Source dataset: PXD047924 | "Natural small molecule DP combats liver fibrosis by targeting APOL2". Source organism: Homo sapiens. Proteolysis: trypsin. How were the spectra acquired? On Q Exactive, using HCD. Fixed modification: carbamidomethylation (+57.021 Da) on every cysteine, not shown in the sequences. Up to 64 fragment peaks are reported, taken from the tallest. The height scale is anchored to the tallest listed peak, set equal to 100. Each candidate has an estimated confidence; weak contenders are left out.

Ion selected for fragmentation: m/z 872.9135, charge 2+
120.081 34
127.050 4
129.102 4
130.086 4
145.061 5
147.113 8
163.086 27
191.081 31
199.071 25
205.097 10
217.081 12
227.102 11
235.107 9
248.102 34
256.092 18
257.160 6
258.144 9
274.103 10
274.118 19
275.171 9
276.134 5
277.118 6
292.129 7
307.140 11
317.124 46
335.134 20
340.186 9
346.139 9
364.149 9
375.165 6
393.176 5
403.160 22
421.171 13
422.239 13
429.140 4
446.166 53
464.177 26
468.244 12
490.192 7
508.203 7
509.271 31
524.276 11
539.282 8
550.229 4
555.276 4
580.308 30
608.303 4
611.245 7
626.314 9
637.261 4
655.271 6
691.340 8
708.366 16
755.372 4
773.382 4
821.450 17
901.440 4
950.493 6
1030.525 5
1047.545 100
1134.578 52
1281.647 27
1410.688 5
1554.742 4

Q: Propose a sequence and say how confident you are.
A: (carb)-FGSEFSPELQASFQK
Chance of being right: 0.90

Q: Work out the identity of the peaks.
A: 1047.545 (y9) | 446.166 (b4-H2O) | 1134.578 (y10) | 317.124 (b3-H2O) | 120.081 (imm F) | 248.102 (b2) | 191.081 (b1) | 509.271 (y4) | 580.308 (y5) | 163.086 (a1) | 1281.647 (y11) | 464.177 (b4) | 199.071 (int. SE-H2O) | 335.134 (b3) | 256.092 (int. GSE-H2O) | 821.450 (y7) | 708.366 (y6) | 422.239 (y3) | 421.171 (int. GSEF) | 468.244 (int. PELQ) | 217.081 (int. SE) | 524.276 (y9 2+) | 227.102 (int. PE) | 307.140 (a3) | 274.103 (int. GSE) | 275.171 (y2) | 346.139 (int. SEF-H2O) | 258.144 (y2-NH3) | 340.186 (int. PEL) | 235.107 (int. FS) | 364.149 (int. SEF) | 626.314 (int. PELQAS) | 539.282 (int. PELQA) | 147.113 (y1) | 691.340 (y6-NH3) | 611.245 (b5) | 950.493 (y8) | 277.118 (int. EF) | 257.160 (y2-H2O) | 1030.525 (y9-NH3) | 145.061 (int. GS) | 276.134 (int. FQ) | 1410.688 (y12) | 130.086 (y1-NH3) | 127.050 (int. GS-H2O) | 1554.742 (y14) | 129.102 (y1-H2O)

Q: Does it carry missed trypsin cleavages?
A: Zero.

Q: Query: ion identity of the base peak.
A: The peak at m/z 1047.545 belongs to y9, i.e. the last 9 residues (PELQASFQK), charge 1+.

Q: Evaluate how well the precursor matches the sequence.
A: Theory gives m/z 872.9125; the error is then +1.2 ppm.

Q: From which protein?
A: Hemoglobin fetal subunit beta (P02081, Bos taurus), residues 117 to 131.